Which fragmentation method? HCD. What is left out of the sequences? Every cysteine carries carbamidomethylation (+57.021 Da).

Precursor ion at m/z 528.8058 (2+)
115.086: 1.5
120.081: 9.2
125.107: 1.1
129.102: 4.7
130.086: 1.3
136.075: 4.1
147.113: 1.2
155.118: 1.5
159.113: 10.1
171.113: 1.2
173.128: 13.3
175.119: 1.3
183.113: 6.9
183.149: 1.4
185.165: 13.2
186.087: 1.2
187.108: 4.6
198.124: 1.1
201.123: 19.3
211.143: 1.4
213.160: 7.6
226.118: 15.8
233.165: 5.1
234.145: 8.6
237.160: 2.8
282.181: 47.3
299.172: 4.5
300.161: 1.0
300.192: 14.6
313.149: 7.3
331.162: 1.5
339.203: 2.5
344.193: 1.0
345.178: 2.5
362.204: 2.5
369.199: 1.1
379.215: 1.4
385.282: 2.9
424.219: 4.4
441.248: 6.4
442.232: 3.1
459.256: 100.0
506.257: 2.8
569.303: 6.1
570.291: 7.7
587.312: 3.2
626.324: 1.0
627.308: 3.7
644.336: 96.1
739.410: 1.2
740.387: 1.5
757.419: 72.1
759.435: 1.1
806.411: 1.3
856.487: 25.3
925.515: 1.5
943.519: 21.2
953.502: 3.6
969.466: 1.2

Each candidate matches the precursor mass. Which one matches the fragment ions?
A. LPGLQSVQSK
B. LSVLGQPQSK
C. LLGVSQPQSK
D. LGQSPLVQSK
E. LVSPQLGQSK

Result: B, LSVLGQPQSK.

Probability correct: 99%
Labelled peaks:
mz,ion
129.102,y1-H2O
130.086,y1-NH3
147.113,y1
159.113,internal SV-CO
171.113,internal LG
173.128,a2
183.113,b2-H2O
185.165,internal VL-CO
186.087,internal GQ
187.108,internal SV
198.124,internal QP-CO
201.123,b2
213.160,internal VL
226.118,internal QP
234.145,y2
282.181,b3-H2O
299.172,internal LGQ
300.192,b3
313.149,internal PQS
344.193,y3-H2O
345.178,y3-NH3
362.204,y3
379.215,y7 2+
441.248,y4-H2O
442.232,y4-NH3
459.256,y4
569.303,y5-H2O
570.291,y5-NH3
587.312,y5
626.324,y6-H2O
627.308,y6-NH3
644.336,y6
739.410,y7-H2O
740.387,y7-NH3
757.419,y7
856.487,y8
925.515,y9-H2O
943.519,y9